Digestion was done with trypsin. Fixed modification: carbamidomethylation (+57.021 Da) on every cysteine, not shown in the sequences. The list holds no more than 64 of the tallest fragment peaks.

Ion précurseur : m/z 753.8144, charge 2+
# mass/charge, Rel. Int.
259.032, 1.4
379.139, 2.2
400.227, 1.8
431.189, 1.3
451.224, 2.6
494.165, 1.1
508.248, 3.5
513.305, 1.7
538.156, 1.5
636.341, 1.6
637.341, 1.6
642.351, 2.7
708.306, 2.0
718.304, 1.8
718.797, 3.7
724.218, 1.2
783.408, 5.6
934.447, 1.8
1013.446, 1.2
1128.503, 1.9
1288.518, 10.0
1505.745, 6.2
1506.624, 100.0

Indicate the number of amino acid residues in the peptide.
Length: 12 residues.

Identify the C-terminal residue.
R, arginine.

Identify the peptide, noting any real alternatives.
#1 AFCDDDFKGFER - 0.99

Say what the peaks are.
m/z 451.22: y3 +FER
m/z 508.25: y4 +G
m/z 636.34: y5 +K
m/z 783.41: y6 +F
m/z 1013.45: y8 +DD
m/z 1128.50: y9 +D
m/z 1288.52: y10 +C
m/z 718.30: y11^2 +F
m/z 379.14: b3 +AFC
m/z 494.17: b4 +D
m/z 724.22: b6 +DD
m/z 1506.62: parent

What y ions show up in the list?
y3, y4, y5, y6, y8, y9, y10 and y11.

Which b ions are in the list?
b3, b4 and b6.